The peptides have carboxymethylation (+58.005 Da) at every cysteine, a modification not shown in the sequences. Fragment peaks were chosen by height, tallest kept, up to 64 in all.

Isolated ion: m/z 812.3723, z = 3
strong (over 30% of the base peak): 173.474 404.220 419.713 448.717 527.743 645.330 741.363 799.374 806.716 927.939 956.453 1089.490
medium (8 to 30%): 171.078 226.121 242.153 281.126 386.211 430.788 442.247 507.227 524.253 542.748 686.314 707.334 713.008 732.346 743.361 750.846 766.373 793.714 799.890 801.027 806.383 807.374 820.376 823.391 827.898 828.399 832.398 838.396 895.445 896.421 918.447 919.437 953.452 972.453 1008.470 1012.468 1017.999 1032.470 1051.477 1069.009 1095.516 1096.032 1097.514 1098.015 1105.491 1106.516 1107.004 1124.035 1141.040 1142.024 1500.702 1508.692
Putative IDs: {"GPSGPQGP(ox)SGPP(ox)GP(ox)KGNSGEP(ox)GAP(ox)GSK": 0.65}
Assignments: 404.220: y4 | 645.330: y7 | 1032.470: y11 | 1089.490: y12 | 1500.702: y16 | 750.846: y16^2 | 799.374: y17^2 | 827.898: y18^2 | 927.939: y20^2 | 956.453: y21^2 | 1069.009: y23^2 | 1097.514: y24^2 | 1141.040: y25^2 | 524.253: b6 | 838.396: b10 | 1105.491: b13 | 386.211: y4-H2O | 919.437: y20-NH3^2 | 281.126: b4-H2O | 507.227: b6-NH3 | 820.376: b10-H2O | 972.453: b22-NH3^2 | 806.383: parent-H2O^3 | 806.716: parent-NH3^3 | 171.078: GP(ox) internal | 226.121: PQ internal | 242.153: P(ox)K internal | 828.399: y18^2 isotope | 1098.015: y24^2 isotope

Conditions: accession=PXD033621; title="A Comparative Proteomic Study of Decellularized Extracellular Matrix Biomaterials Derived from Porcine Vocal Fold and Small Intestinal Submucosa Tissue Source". The sample was obtained from Sus scrofa. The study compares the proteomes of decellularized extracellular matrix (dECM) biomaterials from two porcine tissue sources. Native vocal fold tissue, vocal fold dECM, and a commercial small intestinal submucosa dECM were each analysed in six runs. The sample: material: small intestinal submucosa; treatment: decellularized (commercial). The digest was prepared with trypsin. These spectra were measured on Orbitrap Fusion.